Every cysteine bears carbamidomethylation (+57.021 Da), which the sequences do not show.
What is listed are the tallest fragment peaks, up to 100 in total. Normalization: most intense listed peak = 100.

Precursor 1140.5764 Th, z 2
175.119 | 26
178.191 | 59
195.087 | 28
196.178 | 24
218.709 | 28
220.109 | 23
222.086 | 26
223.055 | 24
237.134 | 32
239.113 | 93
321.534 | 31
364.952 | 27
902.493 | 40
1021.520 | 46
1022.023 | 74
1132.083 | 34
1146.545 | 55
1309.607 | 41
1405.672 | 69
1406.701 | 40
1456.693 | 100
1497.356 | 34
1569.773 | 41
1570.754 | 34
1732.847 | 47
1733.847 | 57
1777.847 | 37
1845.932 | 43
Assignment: THPVLYLFYEDMKENPKR, 0.99
Mods: none | Formula: C105H158N26O29S | Theoretical neutral mass: 2279.1409 Da | Error: -1.2 ppm | Explained intensity: 58% | Precursor neutral mass: 2279.138 Da | Order taken from the database: T1-H2, P3-V4, E10-D11, M12-K17
Labelled peaks: 175.12 [y1], 239.11 [b2], 902.49 [y7], 1021.52 [y16(2+)], 1022.02 [y16(2+)+i], 1132.08 [p-NH3(2+)], 1146.55 [y9], 1309.61 [y10], 1456.69 [y11], 1569.77 [y12], 1732.85 [y13], 1733.85 [y13+i], 1845.93 [y14]

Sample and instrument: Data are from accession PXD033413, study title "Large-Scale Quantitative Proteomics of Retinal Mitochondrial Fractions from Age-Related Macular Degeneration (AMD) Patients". Organism of origin: Homo sapiens. Sample conditions: material: retinal pigment epithelium, organelle-enriched fraction; clinical group: early AMD (Minnesota Grading System stage 2). For digestion, trypsin was used. The mass spectrometer used for acquisition was Orbitrap Fusion Lumos.